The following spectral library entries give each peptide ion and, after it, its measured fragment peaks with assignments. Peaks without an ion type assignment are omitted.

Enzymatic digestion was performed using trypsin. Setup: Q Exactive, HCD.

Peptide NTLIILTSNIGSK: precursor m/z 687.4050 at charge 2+
129.1024 29 y1-H2O
147.1127 13 y1
187.1443 24 int. TL-CO
188.1030 28 a2
197.1288 18 int. TL-H2O
198.0878 21 b2-H2O
199.1806 18 int. LI-CO
200.1393 12 int. NI-CO
215.1393 40 int. TL
216.0980 96 b2
227.1756 21 int. LI
228.1342 9 int. NI
234.1450 9 y2
285.1561 12 int. NIG
291.1661 23 y3
301.1870 37 a3
311.1713 48 b3-H2O
329.1820 96 b3
404.2529 14 y4
416.2126 9 int. LTSN
424.2556 9 b4-H2O
442.2666 48 b4
518.2934 15 y5
555.3471 9 b5
605.3273 28 y6
706.3733 67 y7
819.4570 71 y8
932.5414 100 y9
1045.6279 46 y10
1158.7068 12 y11
Confidence: secure

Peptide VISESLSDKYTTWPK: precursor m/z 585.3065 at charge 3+
84.0451 4 imm(E-H2O)
84.0812 14 imm(K-NH3)
86.0968 100 imm(L/I)
102.0558 3 imm(E)
129.1021 19 y1-H2O
130.0859 4 y1-NH3
136.0755 12 imm(Y)
147.1125 12 y1
159.0918 12 imm(W)
173.1281 12 int. IS-CO
185.1644 85 a2
189.0866 10 int. SE-CO
199.0718 3 int. SE-H2O
201.1231 9 int. IS
213.1595 15 b2
217.0813 14 int. SE
226.1543 11 y2-H2O
227.1392 1 y2-NH3
244.1649 48 y2
286.1026 9 int. SES-H2O
304.1129 10 int. SES
403.1832 1 int. SLSD
430.2459 5 y3
563.2817 3 y9^2
632.3405 3 y5
663.3420 5 y11^2
727.8571 3 y12^2
771.3771 12 y13^2
795.3958 5 y6
923.4975 2 y7
Confidence: secure

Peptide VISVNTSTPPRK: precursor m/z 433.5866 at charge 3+
112.0871 8 imm(R-NH3)
129.1023 100 y1-H2O
130.0863 20 y1-NH3
147.1128 29 y1
185.1648 74 a2
213.1591 14 b2
249.1611 4 y4^2
301.1511 8 int. SVN
343.2081 18 y6^2
497.3194 39 y4
543.8015 5 y10^2
598.3641 16 y5
685.4012 20 y6
786.4449 10 y7
900.4877 13 y8
Confidence: secure

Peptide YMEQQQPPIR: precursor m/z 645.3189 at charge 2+
101.0712 11 imm(Q)
102.0550 3 imm(E)
104.0531 3 imm(M)
136.0756 40 imm(Y)
158.0919 3 y1-NH3
175.1188 42 y1
257.1237 13 int. QQ
261.0890 9 int. ME
267.1158 67 a2
288.2023 4 y2
295.1113 24 b2
385.2548 8 y3
424.1493 4 b3
482.3076 100 y4
610.3666 18 y5
721.3906 4 y6-NH3
738.4230 25 y6
866.4795 21 y7
977.5120 3 y8-H2O
995.5219 43 y8
Confidence: secure

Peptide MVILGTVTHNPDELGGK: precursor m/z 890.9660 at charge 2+
129.1019 18 y1-H2O
130.0860 14 y1-NH3
147.1123 9 y1
203.1210 69 a2
204.1339 15 y2
212.1021 6 int. NP
227.1761 6 int. IL
231.1160 100 b2
261.1545 47 y3
344.1997 68 b3
374.2393 18 y4
503.2809 19 y5
597.3380 7 b6-H2O
662.8224 6 y13^2
715.3602 43 y7
719.3667 16 y14^2
719.8699 20 y14^2 iso1
775.9150 9 y15^2
829.4041 37 y8
881.9565 9 p-H2O^2
882.4449 7 p-NH3^2
966.4730 19 y9
1066.5718 8 b10
1067.5093 43 y10
1166.5801 17 y11
1267.6274 18 y12
1324.6445 55 y13
1437.7351 25 y14
1550.8279 6 y15
Confidence: secure

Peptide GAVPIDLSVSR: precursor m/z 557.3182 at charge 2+
86.0969 100 imm(L/I)
101.0713 10 a2
129.0659 6 b2
143.1176 11 int. AV-CO
158.0925 4 y1-NH3
169.1330 4 int. VP-CO
171.1131 6 int. AV
175.1188 23 y1
183.1135 10 int. LS-H2O
183.1491 63 int. PI-CO
197.1285 5 int. VP
200.1388 6 a3
201.1235 7 int. LS
211.1441 21 int. PI
228.1344 11 b3
326.1708 14 int. PID
443.7518 27 y8^2
448.2518 12 y4
561.3356 20 y5
676.3618 52 y6
789.4478 14 y7
886.4984 42 y8
Confidence: secure